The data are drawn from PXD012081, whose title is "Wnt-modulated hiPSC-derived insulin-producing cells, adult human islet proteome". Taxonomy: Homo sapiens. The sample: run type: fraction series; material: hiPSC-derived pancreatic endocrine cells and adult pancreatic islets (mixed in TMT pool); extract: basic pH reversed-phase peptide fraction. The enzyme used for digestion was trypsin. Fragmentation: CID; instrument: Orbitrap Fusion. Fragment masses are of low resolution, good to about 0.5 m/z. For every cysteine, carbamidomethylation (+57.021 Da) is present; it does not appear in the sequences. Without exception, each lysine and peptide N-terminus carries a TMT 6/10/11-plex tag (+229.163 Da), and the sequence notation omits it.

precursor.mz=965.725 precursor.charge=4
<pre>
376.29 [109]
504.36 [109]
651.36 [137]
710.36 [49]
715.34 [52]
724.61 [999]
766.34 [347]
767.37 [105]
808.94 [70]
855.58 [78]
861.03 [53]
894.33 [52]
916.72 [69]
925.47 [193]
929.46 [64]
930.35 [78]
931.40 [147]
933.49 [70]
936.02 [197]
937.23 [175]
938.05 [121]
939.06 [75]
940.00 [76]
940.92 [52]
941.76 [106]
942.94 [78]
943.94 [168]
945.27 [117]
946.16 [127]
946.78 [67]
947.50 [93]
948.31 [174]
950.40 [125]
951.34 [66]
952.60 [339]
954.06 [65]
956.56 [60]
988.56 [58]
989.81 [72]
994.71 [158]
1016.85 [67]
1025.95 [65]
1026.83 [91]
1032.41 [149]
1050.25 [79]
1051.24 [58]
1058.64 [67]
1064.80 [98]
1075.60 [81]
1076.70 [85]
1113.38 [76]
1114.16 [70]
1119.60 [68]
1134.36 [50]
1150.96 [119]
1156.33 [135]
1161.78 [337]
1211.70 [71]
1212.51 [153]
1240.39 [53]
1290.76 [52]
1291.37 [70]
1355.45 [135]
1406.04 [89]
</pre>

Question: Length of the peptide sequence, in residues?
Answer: The peptide has 30 residues.

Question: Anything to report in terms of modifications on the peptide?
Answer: No, none to report.

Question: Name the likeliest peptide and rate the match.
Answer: {"MNNPSETSKPSMESGDGNTGTQTNGLDFQK": "99%"}

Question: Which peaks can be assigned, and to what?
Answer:
- 376.29: y1
- 504.36: y2
- 651.36: y3
- 766.34: y4
- 855.58: y14²⁺
- 941.76: y16²⁺
- 724.61: b9²⁺
- 1161.78: b18²⁺
- 1212.51: b19²⁺
- 1291.37: b21²⁺
- 1355.45: b22²⁺
- 1406.04: b23²⁺
- 767.37: y4 iso1

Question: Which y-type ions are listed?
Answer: y1, y2, y3, y4, y14 and y16.

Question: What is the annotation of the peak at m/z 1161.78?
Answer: The ion b18²⁺ accounts for m/z 1161.78: the first 18 residues (MNNPSETSKPSMESGDGN), charge 2+.